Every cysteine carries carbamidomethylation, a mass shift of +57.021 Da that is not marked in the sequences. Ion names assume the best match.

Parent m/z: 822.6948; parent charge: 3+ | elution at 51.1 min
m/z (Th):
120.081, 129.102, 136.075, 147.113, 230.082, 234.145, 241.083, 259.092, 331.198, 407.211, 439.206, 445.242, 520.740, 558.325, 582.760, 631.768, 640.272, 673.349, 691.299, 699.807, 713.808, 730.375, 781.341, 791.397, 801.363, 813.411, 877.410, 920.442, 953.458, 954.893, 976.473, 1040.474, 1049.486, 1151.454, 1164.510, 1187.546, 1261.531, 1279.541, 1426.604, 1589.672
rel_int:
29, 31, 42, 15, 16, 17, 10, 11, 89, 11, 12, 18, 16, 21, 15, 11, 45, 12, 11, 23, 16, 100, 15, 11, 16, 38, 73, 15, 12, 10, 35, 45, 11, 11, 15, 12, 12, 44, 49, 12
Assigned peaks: 147.113 (y1) | 234.145 (y2) | 331.198 (y3) | 445.242 (y4) | 558.325 (y5) | 673.349 (y6) | 730.375 (y7) | 877.410 (y8) | 439.206 (y8^2) | 1040.474 (y9) | 520.740 (y9^2) | 1187.546 (y10) | 791.397 (b6) | 920.442 (b7) | 1049.486 (b8) | 1164.510 (b9) | 582.760 (b9^2) | 1279.541 (b10) | 640.272 (b10^2) | 1426.604 (b11) | 713.808 (b11^2) | 1589.672 (b12) | 129.102 (y1-18) | 813.411 (y8-64) | 407.211 (y8-64^2) | 976.473 (y9-64) | 1261.531 (b10-18) | 801.363 (precursor-64^3) | 241.083 (EE-18 internal) | 259.092 (EE internal) | 120.081 (F immonium) | 136.075 (Y immonium)
Sequence: KFKEEEEEDDFYM[+15.9949]GDLNPSK
Probability correct: 0.99
Alternative assignments: none
PTMs: oxidation on M13
Formula: C107H156N24O41S
Theoretical neutral mass: 2465.0581 Da
Precursor mass error: +1.8 ppm
Share of listed intensity explained: 89%
Protein match: Eukaryotic translation initiation factor 3 subunit G (TGME49_294670, A0A125YLN3)
Protein positions: 114-133
Protein's organism: Toxoplasma gondii
Order not shown by the fragments: K1-E6

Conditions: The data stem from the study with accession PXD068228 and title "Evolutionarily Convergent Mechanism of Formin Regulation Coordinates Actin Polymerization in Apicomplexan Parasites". Source species: Toxoplasma gondii ME49. Sample details: strain: ME49; extract: in-gel tryptic digest. Peptides were produced with trypsin as the protease. The peptides were measured on Orbitrap Eclipse.